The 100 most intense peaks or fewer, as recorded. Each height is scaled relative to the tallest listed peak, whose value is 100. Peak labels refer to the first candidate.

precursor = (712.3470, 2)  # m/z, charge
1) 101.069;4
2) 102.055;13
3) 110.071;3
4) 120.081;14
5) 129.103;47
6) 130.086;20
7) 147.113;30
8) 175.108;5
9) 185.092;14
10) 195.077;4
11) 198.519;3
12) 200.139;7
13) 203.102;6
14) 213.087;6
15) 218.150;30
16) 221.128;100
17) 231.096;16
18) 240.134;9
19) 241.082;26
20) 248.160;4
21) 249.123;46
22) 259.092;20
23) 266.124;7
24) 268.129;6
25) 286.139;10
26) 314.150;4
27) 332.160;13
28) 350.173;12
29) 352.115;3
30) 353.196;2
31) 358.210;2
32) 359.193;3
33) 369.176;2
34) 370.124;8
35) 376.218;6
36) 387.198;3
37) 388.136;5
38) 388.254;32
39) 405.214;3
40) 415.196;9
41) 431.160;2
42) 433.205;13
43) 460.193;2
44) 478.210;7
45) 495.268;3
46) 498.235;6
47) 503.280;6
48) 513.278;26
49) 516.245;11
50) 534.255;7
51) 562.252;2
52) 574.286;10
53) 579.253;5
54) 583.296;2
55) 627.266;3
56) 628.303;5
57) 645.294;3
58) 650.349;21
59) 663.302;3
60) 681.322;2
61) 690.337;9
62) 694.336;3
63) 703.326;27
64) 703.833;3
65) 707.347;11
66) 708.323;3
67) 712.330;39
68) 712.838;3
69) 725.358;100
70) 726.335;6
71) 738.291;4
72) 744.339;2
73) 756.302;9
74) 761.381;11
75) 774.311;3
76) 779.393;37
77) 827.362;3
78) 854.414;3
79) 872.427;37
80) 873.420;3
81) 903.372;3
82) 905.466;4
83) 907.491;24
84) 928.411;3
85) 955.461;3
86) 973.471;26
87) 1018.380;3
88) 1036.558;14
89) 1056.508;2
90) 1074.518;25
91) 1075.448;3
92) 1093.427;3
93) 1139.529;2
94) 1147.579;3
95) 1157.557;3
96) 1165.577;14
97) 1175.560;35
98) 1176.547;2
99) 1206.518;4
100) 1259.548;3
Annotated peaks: 147.11 is y1; 248.16 is y2; 376.22 is y3; 513.28 is y4; 628.30 is y5; 725.36 is y6; 872.43 is y7; 973.47 is y8; 1074.52 is y9; 1175.56 is y10; 249.12 is b2; 350.17 is b3; 129.10 is y1-H2O; 130.09 is y1-NH3; 358.21 is y3-H2O; 359.19 is y3-NH3; 495.27 is y4-H2O; 707.35 is y6-H2O; 708.32 is y6-NH3; 854.41 is y7-H2O; 955.46 is y8-H2O; 1056.51 is y9-H2O; 1157.56 is y10-H2O; 332.16 is b3-H2O; 433.21 is b4-H2O; 534.26 is b5-H2O; 681.32 is b6-H2O; 221.13 is a2; 175.11 is int TT-CO; 185.09 is int PD-CO; 203.10 is int TT; 213.09 is int PD; 266.12 is int HQ; 579.25 is int PDHQT; 110.07 is H immonium; 120.08 is F immonium
Best hit: TFTTTFPDHQTK
Confidence in the match: almost certain
Precursor error: +1.1 ppm
Bonds covered: 10 of 11
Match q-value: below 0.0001
Protein: MYG1 protein (SMACR_06284, A0A8S9A3L3)
Protein positions: 83-94
Stretches of unproven order: T1-F2
Looks chimeric with: EEEEKEFDGLAK (2+), giving 218.15 is y2; 259.09 is b2; 388.14 is b3; 388.25 is y4; 503.28 is y5; 650.35 is y6; 774.31 is b6; 779.39 is y7; 907.49 is y8; 1093.43 is b9; 1165.58 is y10; 1206.52 is b10

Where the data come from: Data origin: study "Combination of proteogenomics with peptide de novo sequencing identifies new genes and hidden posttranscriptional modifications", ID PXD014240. The sample material stems from Sordaria macrospora. Recorded for this sample: strain: R19027 (wild type); genotype: wild type; genome: PRJNA391581; material: mycelium; time: 7 days; medium: BMM liquid medium; method: trypsin digestion, pH 8. Cleaved with trypsin.